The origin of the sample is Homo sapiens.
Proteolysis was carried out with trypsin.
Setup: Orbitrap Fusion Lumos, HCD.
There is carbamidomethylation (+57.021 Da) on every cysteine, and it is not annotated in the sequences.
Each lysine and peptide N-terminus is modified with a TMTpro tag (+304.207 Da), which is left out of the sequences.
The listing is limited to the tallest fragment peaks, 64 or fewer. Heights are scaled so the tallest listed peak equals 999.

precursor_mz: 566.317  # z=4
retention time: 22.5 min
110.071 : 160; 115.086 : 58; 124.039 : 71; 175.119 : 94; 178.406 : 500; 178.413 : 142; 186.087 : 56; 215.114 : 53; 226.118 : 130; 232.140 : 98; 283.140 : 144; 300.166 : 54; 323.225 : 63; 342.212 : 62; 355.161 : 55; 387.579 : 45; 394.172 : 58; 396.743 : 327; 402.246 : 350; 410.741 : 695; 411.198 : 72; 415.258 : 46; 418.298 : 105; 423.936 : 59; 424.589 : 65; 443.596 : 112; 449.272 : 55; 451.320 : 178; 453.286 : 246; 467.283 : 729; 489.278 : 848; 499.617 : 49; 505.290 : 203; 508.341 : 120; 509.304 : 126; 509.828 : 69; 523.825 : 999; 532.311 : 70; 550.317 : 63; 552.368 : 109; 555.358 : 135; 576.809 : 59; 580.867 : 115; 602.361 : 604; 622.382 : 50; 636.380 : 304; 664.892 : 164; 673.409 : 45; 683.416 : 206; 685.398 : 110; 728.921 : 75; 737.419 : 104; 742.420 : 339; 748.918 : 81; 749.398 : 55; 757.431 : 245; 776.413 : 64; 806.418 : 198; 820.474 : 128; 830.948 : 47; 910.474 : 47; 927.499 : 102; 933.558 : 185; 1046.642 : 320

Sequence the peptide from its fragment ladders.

Precursor record: m/z 566.317 | charge 4+ | neutral mass 2261.239 Da.

The y-ion series, read from the C-terminus, with a start of 19.018 (water plus a proton):
y1 175.119: +156.101 = R
y2 232.140: +57.021 = G
y4 402.246: +170.106 = a mass that would fit A + V, or G + L/I
y5 489.278: +87.032 = S
y6 602.361: +113.083 = L/I
y7 749.398: +147.037 = M(+15.99)
y8 806.418: +57.020 = G
MH+ exceeds the last y ion by 1455.83, corresponding to an unresolved gap

b series from the N-terminal end, starting value H+ (1.007):
b1 418.298: +417.291 = L/I with the terminal +304.21
b2 555.358: +137.060 = H
b3 683.416: +128.058 = Q
b4 820.474: +137.058 = H
b5 933.558: +113.084 = L/I
b6 1046.642: +113.084 = L/I

From b 1046.642, y 806.418 and the neutral mass: 410.19 = an unresolved gap

The steps fix LHQHLL(410.19 Da)GM[+15.9949]LS(170.106 Da)GR, where a mass stands for residues that they leave open. L = Leu or Ile.

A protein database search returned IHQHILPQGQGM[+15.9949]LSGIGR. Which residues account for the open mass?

410.19: PQGQ, 410.191 by calculation
170.106: GI, 170.106 by calculation
The peptide's calculated mass is 2261.239 Da.

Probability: 0.99
Peak assignments:
175.119 → y1 +R
232.140 → y2 +G
402.246 → y4 +GI
489.278 → y5 +S
602.361 → y6 +L
749.398 → y7 +M[+15.9949]
806.418 → y8 +G
418.298 → b1 +I
555.358 → b2 +H
683.416 → b3 +Q
342.212 → b3++
820.474 → b4 +H
410.741 → b4++
933.558 → b5 +I
467.283 → b5++
1046.642 → b6 +L
523.825 → b6++
636.380 → b8++ +PQ
424.589 → b8+++
664.892 → b9++ +G
443.596 → b9+++
728.921 → b10++ +Q
757.431 → b11++ +G
505.290 → b11+++
830.948 → b12++ +M[+15.9949]
215.114 → y2-NH3
685.398 → y7-CH4SO
742.420 → y8-CH4SO
927.499 → y10-CH4SO
748.918 → b11-NH3++
550.317 → precursor-CH4SO++++
186.087 → internal QG
226.118 → internal PQ
283.140 → internal PQG
411.198 → internal PQGQ
110.071 → immonium H